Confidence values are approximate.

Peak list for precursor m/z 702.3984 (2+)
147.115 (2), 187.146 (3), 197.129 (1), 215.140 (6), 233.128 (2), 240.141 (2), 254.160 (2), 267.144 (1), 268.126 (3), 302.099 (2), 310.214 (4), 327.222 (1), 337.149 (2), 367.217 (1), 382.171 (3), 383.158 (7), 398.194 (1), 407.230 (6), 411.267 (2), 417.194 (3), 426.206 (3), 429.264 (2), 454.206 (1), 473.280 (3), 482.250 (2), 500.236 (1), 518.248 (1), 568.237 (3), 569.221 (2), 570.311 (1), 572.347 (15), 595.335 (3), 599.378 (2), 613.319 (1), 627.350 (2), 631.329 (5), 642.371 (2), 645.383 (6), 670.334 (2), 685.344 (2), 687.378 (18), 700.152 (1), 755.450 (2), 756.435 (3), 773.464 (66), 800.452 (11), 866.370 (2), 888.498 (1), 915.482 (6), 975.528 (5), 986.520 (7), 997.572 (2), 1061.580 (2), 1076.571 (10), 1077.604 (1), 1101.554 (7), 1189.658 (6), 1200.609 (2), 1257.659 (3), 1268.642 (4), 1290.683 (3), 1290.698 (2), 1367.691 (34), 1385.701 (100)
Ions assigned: [(147.115, "y(1)"), (187.146, "a(2)"), (197.129, "b(2)-H2O"), (215.140, "b(2)"), (310.214, "b(3)-H2O"), (407.230, "y(3)"), (411.267, "b(4)-H2O"), (417.194, "int. LTSD"), (429.264, "b(4)"), (595.335, "y(10)^2"), (613.319, "b(6)-H2O"), (631.329, "b(6)"), (756.435, "y(6)-NH3"), (773.464, "y(6)"), (888.498, "y(7)"), (975.528, "y(8)"), (997.572, "b(9)"), (1076.571, "y(9)"), (1077.604, "b(10)-NH3"), (1189.658, "y(10)"), (1257.659, "b(11)"), (1290.698, "y(11)")]
Top hit: ITLTSDPRLPYK
Posterior probability: 99%
Mods: none | Precursor error: +0.2 ppm

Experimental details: Sample species: Homo sapiens. The sample: strain: HEK293T; material: cells; treatment: FLAG-His-UFM1 delta C2 (conjugatable); extract: pull-down of UFM1-binding proteins under denaturing conditions, SDS-PAGE gel bands. Digestion: trypsin. Instrument | TripleTOF 5600.